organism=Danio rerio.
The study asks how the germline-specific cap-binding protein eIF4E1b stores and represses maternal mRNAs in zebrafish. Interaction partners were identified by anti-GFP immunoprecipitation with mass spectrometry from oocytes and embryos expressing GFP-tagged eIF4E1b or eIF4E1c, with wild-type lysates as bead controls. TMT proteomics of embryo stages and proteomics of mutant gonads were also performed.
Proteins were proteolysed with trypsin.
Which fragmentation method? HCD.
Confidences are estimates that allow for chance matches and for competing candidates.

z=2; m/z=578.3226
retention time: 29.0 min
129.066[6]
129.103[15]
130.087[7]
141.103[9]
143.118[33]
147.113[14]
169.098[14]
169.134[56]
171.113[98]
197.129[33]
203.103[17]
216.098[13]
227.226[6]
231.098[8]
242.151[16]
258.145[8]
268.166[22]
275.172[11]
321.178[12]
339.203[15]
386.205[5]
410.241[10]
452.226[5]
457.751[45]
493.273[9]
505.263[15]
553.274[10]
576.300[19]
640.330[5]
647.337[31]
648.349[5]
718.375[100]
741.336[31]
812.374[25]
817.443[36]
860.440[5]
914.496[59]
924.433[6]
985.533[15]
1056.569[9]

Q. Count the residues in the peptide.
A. A total of 12 residues.

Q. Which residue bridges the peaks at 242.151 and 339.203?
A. The peaks are 97.052 apart, matching proline (P) with residue mass 97.053.

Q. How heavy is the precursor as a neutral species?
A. That works out to 1154.631 Da: (m/z − 1.00728) × 2.

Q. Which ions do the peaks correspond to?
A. 147.11: y1, 275.17: y2, 505.26: y4, 576.30: y5, 647.34: y6, 718.38: y7, 817.44: y8, 914.50: y9, 457.75: y9 2+, 985.53: y10, 493.27: y10 2+, 1056.57: y11, 171.11: b2, 242.15: b3, 339.20: b4, 129.10: y1-H2O, 130.09: y1-NH3, 258.15: y2-NH3, 386.21: y3-H2O, 143.12: a2, 141.10: int. AP-CO, 169.10: int. AP, 169.13: int. PV-CO, 197.13: int. PV, 203.10: int. TE-CO, 231.10: int. TE, 268.17: int. APV, 410.24: int. PVAAA

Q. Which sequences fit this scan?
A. VAAPVAAATEQK
Conf.: secure, 99%

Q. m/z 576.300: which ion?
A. The m/z 576.300 peak is y5, meaning the last 5 residues (ATEQK), charge 1+.